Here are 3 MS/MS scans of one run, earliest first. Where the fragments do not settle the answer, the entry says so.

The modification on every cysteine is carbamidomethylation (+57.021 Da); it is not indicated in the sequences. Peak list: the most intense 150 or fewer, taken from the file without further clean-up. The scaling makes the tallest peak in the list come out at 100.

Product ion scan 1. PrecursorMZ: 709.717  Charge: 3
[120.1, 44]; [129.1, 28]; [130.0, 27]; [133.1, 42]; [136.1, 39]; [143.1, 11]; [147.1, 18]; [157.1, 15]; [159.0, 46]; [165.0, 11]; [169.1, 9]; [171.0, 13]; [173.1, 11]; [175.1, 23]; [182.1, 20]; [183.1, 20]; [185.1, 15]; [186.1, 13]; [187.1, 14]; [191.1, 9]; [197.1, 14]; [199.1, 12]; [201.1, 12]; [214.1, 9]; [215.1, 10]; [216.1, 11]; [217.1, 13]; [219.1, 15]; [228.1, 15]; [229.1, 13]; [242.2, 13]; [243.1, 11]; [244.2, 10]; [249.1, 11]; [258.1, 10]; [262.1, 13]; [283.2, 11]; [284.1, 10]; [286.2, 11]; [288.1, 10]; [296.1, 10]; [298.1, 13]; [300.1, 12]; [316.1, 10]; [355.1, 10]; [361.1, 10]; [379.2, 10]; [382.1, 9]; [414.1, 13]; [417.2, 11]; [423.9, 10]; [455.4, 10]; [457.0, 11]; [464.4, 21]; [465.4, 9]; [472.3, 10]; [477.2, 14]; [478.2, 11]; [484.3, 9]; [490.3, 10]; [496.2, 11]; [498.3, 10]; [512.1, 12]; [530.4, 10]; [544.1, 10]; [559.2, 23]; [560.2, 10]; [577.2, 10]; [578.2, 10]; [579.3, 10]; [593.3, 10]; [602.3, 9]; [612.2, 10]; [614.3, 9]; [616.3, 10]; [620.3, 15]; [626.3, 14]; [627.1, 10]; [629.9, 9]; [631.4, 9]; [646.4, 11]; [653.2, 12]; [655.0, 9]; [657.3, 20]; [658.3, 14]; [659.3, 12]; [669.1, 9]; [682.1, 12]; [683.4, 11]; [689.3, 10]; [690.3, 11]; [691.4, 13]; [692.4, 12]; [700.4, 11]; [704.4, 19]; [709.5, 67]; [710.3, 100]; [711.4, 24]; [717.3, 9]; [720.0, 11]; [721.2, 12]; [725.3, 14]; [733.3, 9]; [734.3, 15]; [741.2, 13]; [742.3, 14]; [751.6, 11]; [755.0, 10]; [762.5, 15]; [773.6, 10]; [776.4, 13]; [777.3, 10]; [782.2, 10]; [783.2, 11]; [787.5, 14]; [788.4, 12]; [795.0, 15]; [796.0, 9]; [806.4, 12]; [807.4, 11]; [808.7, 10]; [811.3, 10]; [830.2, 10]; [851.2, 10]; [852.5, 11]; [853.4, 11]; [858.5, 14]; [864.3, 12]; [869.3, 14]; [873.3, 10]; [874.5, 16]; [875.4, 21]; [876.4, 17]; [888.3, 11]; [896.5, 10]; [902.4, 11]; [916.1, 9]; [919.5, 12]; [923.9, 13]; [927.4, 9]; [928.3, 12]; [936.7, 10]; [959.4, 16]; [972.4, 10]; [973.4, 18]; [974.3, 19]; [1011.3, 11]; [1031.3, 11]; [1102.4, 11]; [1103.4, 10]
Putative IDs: unknown

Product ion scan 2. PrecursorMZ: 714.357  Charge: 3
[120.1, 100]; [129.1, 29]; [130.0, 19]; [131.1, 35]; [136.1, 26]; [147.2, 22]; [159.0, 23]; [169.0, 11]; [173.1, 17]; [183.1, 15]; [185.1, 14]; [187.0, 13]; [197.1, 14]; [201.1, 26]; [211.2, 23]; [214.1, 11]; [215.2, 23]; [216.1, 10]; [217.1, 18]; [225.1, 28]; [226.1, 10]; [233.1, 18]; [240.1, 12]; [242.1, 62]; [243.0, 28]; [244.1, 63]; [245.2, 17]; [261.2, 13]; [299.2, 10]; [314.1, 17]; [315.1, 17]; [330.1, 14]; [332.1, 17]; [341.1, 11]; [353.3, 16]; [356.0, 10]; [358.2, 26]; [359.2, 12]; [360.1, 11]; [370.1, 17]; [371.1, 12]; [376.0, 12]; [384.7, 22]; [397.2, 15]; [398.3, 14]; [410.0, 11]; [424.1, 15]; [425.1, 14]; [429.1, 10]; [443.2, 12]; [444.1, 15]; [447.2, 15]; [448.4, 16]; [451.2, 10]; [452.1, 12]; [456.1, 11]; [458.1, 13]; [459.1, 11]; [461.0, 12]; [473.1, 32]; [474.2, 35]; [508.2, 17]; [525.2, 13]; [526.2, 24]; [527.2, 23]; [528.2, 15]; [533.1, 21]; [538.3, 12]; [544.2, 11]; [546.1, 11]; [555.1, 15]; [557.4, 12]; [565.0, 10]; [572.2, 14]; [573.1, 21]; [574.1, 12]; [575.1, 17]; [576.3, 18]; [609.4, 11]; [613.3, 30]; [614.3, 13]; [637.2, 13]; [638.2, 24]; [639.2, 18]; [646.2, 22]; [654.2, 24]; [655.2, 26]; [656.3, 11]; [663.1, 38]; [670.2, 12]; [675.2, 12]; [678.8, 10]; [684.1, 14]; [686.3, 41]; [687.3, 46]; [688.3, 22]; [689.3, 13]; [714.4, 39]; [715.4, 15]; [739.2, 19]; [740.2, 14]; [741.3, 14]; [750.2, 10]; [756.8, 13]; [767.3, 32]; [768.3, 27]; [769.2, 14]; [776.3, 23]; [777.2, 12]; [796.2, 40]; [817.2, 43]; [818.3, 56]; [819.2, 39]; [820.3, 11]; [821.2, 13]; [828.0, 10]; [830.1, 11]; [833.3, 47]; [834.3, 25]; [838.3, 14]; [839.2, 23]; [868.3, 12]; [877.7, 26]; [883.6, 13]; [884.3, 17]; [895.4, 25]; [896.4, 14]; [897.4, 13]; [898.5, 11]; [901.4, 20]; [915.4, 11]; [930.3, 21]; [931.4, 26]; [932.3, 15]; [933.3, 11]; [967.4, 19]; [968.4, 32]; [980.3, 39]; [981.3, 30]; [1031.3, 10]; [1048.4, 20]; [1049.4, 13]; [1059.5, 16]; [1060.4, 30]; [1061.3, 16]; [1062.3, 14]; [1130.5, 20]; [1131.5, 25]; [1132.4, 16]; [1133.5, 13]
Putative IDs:
1) GPYDVANLAFIFGLSEDQGK (0.99)
Share of listed intensity explained: 15%
Explained peaks:
immonium F 120.1
immonium Y 136.1
y_3+ 332.1
y_4+ 447.2
y_5+ 576.3
y_6+ 663.1
y_7+ 776.3
y_7+ isotope 777.2
y_8+ 833.3
y_8+ isotope 834.3
b_9+ 901.4
y_9+ 980.3
y_9+ isotope 981.3
b_10+ 1048.4
b_10+ isotope 1049.4

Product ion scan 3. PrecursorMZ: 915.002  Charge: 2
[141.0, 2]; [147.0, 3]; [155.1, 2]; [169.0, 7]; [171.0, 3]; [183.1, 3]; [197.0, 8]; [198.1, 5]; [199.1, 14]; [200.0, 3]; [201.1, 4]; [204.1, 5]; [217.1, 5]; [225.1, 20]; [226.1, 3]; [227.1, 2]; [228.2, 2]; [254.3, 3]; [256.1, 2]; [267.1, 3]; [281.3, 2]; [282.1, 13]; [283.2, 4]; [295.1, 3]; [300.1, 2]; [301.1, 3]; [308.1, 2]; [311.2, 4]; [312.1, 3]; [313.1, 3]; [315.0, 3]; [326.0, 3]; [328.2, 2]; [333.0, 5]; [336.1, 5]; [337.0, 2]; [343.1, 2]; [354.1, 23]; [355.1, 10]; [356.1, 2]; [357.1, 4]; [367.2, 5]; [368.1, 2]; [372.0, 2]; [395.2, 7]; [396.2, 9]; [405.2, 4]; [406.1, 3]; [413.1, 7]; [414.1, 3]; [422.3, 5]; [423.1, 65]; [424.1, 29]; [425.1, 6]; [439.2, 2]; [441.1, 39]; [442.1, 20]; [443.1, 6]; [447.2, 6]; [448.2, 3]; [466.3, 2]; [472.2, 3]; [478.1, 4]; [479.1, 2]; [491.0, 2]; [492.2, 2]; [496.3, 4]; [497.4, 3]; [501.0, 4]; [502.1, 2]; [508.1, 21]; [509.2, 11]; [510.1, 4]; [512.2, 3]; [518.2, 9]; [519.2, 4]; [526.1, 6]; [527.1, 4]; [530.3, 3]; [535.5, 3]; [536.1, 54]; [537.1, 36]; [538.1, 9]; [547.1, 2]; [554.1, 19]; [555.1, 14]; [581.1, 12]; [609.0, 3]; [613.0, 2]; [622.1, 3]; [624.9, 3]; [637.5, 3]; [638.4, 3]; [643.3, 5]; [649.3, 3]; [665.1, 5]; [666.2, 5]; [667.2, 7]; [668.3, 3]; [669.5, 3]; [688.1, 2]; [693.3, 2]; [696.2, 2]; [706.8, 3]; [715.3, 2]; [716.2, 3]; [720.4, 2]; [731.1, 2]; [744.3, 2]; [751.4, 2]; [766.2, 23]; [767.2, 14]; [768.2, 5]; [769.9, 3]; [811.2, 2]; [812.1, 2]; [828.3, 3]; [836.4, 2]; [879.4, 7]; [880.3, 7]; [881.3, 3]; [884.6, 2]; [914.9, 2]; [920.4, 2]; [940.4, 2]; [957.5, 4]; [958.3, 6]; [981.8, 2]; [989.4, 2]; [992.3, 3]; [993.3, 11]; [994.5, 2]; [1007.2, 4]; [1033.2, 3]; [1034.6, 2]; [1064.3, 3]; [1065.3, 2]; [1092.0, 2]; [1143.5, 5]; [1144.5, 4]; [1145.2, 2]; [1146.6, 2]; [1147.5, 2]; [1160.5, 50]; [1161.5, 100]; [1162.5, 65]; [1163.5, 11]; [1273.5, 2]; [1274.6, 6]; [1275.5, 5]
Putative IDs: unidentified

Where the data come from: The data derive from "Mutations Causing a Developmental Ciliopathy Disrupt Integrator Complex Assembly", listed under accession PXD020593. Organisms in this study: Drosophila melanogaster and Homo sapiens. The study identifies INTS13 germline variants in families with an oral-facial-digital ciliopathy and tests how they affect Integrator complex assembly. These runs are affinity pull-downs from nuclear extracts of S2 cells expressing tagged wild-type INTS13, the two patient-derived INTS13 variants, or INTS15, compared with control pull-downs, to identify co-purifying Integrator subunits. Nuclear extracts, anti-FLAG agarose immunoprecipitation, S-Trap digestion with trypsin; nanoLC-MS/MS on C18 PepMap column, Orbitrap Fusion, positive mode top-speed DDA with ion-trap CID MS/MS, label free. Sample conditions: strain: S2. Peptides were produced with trypsin as the protease. The peptides were measured on Orbitrap Fusion. Expect fragment mass errors of up to 0.5 m/z.